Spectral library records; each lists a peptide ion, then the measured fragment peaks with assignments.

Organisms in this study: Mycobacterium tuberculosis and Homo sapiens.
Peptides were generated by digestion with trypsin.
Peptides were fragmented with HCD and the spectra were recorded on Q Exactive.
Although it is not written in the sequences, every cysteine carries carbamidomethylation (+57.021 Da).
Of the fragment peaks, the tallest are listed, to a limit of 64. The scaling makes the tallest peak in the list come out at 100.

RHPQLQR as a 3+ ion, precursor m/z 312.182
101.0711 / 19 Q immonium
104.0656 / 7
110.0713 / 89 H immonium
111.0800 / 10
112.0869 / 49 R-NH3 immonium
113.0708 / 7
114.1027 / 7
115.0866 / 53
116.0707 / 18
120.0807 / 25
129.1022 / 39
130.0856 / 8
133.5896 / 58
136.0755 / 50
139.0744 / 17 b2-NH3 2+
139.0975 / 70
140.0816 / 20
141.1127 / 7
147.1125 / 11
147.5869 / 38 b2 2+
149.0229 / 47
155.0919 / 12
157.1082 / 23 y1-H2O
158.0920 / 21 y1-NH3
162.1024 / 7
166.0610 / 7
173.1279 / 10
175.1186 / 100 y1
180.0875 / 12
181.0966 / 8
191.0486 / 9
191.1304 / 7
197.1294 / 11
198.1229 / 15 internal PQ-CO
204.6266 / 22
207.1244 / 14 internal HP-CO
214.1410 / 14
217.1083 / 10
226.1180 / 32 internal PQ
232.1178 / 17
232.1394 / 8
233.1492 / 9
235.1183 / 15 internal HP
242.1497 / 15 internal QL
246.1452 / 8
249.1447 / 27
260.1406 / 7 b4 2+
266.1717 / 51 a2
268.1404 / 10
269.1231 / 11
277.1401 / 31 b2-NH3
286.1501 / 28 y2-NH3
294.1662 / 73 b2
303.1757 / 25 y2
303.2118 / 8
321.1887 / 17 y5 2+
353.1814 / 8
416.2603 / 69 y3
422.1802 / 7
462.2300 / 21
526.3091 / 11 y4-H2O
527.2929 / 69 y4-NH3
544.3189 / 80 y4
641.3715 / 16 y5
Confidence: 99%